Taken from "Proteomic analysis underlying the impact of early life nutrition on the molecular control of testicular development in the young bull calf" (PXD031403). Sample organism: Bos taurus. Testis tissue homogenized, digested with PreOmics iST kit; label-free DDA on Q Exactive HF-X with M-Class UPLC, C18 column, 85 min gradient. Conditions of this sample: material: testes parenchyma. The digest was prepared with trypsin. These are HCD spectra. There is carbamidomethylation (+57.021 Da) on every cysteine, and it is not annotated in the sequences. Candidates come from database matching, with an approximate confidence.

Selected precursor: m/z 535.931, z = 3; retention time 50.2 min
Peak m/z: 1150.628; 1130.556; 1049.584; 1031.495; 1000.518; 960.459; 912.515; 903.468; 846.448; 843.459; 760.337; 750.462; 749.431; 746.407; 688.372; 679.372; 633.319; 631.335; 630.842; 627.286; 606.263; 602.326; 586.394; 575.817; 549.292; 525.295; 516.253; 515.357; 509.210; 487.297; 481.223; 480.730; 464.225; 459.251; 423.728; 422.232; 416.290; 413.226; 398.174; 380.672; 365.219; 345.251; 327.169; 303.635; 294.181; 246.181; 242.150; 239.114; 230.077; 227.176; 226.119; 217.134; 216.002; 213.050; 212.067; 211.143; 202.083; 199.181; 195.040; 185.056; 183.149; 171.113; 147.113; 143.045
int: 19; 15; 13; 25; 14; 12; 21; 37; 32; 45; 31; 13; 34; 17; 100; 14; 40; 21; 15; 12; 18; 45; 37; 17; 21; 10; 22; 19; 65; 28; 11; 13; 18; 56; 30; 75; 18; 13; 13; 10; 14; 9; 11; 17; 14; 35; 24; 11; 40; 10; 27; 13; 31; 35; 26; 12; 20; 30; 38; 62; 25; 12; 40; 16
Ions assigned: 487.30 [y4], 602.33 [y5 +D], 846.45 [y7 +PF], 423.73 [y7^2+], 903.47 [y8 +G], 1000.52 [y9 +P], 549.29 [y10^2+ +P], 509.21 [b5], 606.26 [b6 +P], 303.64 [b6^2+], 760.34 [b8 +PG], 380.67 [b8^2+], 633.32 [y12-17^2+]
First choice: DAHGQPPGPFDAQIR
Match confidence: 0.90
Molecular formula: C70H104N22O22
Monoisotopic mass: 1604.7696 Da
Explained intensity: 24%
Bonds covered: 6 of 14
Protein's organism: Bos taurus
Measured neutral mass: 1604.771 Da
Residues whose order the peaks leave open: D1-Q5, P9-F10, A12-R15
Apparently also in the isolation window: DNPQTHYYAVAVVK (3+, m/z 535.61): 147.11 [y1], 230.08 [b2], 246.18 [y2], 345.25 [y3], 416.29 [y4], 515.36 [y5], 586.39 [y6], 912.52 [y8], 1049.58 [y9], 1150.63 [y10]